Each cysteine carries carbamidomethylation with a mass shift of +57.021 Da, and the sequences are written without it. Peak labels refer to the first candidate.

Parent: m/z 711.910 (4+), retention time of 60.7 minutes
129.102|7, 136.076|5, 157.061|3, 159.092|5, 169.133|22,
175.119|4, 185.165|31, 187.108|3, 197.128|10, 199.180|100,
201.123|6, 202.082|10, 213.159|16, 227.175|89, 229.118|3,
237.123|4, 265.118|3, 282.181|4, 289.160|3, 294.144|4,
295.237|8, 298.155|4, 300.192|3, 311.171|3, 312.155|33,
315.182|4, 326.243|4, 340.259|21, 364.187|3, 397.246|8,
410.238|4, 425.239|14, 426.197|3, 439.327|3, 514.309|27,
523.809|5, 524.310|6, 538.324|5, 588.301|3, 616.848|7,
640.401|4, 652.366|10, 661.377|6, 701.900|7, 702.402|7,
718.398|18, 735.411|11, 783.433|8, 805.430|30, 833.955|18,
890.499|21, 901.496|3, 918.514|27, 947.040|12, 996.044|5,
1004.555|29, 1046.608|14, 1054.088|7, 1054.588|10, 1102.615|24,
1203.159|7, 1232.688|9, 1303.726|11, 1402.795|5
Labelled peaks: 199.180 a2+; 227.175 b2+; 312.155 int PVD; 185.165 int IV-CO; 805.430 y7+; 1004.555 y17++; 918.514 y8+; 514.309 y4+; 1102.615 y19++; 169.133 int PV-CO; 340.259 b3+; 890.499 y15++; 833.955 y14++; 718.398 y6+; 213.159 int IV; 1046.608 y9+; 425.239 int PVDI; 947.040 y16++; 735.411 y19+++; 1303.726 y11+; 1054.588 y18++ M+1; 652.366 y11++; 202.082 int SN; 197.128 int PV; 1232.688 y10+; 783.433 y13++; 702.402 y12++ M+1; 1054.088 y18++; 701.900 y12++; 616.848 y10++; 1203.159 y21++; 661.377 y5+; 524.310 y9++ M+1; 201.123 int IS; 1402.795 y12+; 136.076 imm. Y; 523.809 y9++; 996.044 y17-NH3++; 159.092 imm. W; 538.324 int PVDIL; 282.181 int IVS-H2O; 175.119 y1+; 326.243 int LIV; 640.401 b6+; 237.123 int TY-CO; 315.182 int WK; 426.197 int NPVD; 229.118 int DI; 300.192 int IVS; 265.118 int TY; 364.187 int TYV; 311.171 int NPV; 439.327 b4+; 901.496 y8-NH3+; 187.108 int VS; 289.160 y2+
Leading candidate: LLIVSNPVDILTYVAWKISGFPKNR via the M+1 peak [90%]
Modifications: none | Backbone bonds with an ion: 21 of 24 | Protein match: L-lactate dehydrogenase A chain (LDHA, P00338) | Residues: 133-157 | Organism: Homo sapiens

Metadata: The analysed material came from Homo sapiens. Cleavage enzyme: trypsin. The technique used to fragment the peptides was HCD.